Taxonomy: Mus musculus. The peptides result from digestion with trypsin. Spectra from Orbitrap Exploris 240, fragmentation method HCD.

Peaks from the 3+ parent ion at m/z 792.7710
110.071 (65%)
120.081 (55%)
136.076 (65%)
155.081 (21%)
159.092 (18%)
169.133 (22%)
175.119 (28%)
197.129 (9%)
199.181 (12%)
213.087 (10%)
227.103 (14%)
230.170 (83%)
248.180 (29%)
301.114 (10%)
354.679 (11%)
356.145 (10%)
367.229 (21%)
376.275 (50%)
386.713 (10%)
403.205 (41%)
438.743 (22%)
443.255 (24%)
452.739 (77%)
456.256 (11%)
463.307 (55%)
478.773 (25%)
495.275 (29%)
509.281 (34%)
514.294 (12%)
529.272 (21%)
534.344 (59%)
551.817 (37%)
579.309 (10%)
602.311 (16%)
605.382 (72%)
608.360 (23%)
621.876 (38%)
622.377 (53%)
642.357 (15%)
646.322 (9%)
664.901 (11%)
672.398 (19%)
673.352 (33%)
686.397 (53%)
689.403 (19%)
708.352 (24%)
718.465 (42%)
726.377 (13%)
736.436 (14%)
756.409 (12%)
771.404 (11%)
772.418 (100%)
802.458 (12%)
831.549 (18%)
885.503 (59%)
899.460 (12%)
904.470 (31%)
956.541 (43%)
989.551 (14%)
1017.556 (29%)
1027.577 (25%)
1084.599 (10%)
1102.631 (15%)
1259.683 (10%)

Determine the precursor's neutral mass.
M = (m/z − 1.00728) × 3 = 2375.291 Da.

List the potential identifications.
[TMT6plex]-WADAVIAAGGDGTMLLAASK[TMT6plex] (99%)

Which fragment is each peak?
imm. W 159.092
whole tag 230.170
internal AGGD 301.114
y1 376.275
y2 463.307
y3 534.344
b3 602.311
y4 605.382
b4 673.352
y5 718.465
b5 772.418
y6 831.549
b6 885.503
b7 956.541
b8 1027.577
b9 1084.599